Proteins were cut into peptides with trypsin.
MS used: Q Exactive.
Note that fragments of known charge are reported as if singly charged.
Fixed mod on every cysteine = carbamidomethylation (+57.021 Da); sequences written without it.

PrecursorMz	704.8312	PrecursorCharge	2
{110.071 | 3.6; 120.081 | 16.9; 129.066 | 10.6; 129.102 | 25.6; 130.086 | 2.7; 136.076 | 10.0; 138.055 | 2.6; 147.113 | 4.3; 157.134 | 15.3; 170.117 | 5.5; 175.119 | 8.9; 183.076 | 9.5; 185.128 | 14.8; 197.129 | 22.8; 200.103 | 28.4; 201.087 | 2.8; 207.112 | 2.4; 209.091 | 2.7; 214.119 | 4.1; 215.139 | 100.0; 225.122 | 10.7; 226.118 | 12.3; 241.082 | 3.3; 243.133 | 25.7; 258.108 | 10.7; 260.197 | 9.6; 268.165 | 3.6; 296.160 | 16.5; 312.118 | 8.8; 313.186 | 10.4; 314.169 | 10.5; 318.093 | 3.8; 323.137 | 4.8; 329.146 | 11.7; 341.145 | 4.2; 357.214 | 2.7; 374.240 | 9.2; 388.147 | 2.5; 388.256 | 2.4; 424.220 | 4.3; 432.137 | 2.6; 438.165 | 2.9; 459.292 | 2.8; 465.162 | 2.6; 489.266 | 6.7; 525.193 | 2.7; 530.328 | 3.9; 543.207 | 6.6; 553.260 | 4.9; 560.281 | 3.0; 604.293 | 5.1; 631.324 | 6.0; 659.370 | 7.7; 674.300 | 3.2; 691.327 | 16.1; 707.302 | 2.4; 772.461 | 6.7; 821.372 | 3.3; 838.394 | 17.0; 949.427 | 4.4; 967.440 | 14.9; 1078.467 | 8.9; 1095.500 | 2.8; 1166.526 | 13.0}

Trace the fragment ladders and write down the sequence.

Neutral precursor mass: 1407.648 Da, from m/z 704.8312 at charge 2+.

y ions in order from the C-terminus, measured from water plus a proton (19.018):
y2 260.197: +241.179 = a gap consistent with K + L/I
y3 374.240: +114.043 = N
y4 489.266: +115.026 = D
y5 604.293: +115.027 = D
y6 691.327: +87.034 = S
y7 838.394: +147.067 = F
y8 967.440: +129.046 = E
y9 1095.500: +128.060 = Q
y10 1166.526: +71.026 = A
How far from the last y ion to MH+? 242.13 = a gap consistent with E + L/I, or K + N

From the N-terminus, the b series, with one proton (1.007) as its origin:
b2 243.133: +242.126 = a gap consistent with E + L/I, or K + N
b3 314.169: +71.036 = A

The steps fix [242.126 Da]AQEFSDDN[241.179 Da], where a mass stands for residues that they leave open.

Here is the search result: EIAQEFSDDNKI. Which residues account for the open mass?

242.126: EI, 242.127 by calculation
241.179: KI, 241.179 by calculation
Peptide mass: 1407.652 Da (calculated).

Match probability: 0.99
Peaks accounted for: 260.197 = y2 | 374.240 = y3 | 489.266 = y4 | 604.293 = y5 | 691.327 = y6 | 838.394 = y7 | 967.440 = y8 | 1095.500 = y9 | 1166.526 = y10 | 243.133 = b2 | 314.169 = b3 | 357.214 = y3-NH3 | 674.300 = y6-NH3 | 821.372 = y7-NH3 | 949.427 = y8-H2O | 1078.467 = y9-NH3 | 225.122 = b2-H2O | 296.160 = b3-H2O | 424.220 = b4-H2O | 553.260 = b5-H2O | 215.139 = a2 | 157.134 = internal IA-CO | 185.128 = internal IA | 200.103 = internal AQ | 258.108 = internal QE | 313.186 = internal IAQ | 318.093 = internal SDD | 329.146 = internal AQE | 432.137 = internal SDDN | 465.162 = internal FSDD | 120.081 = immonium F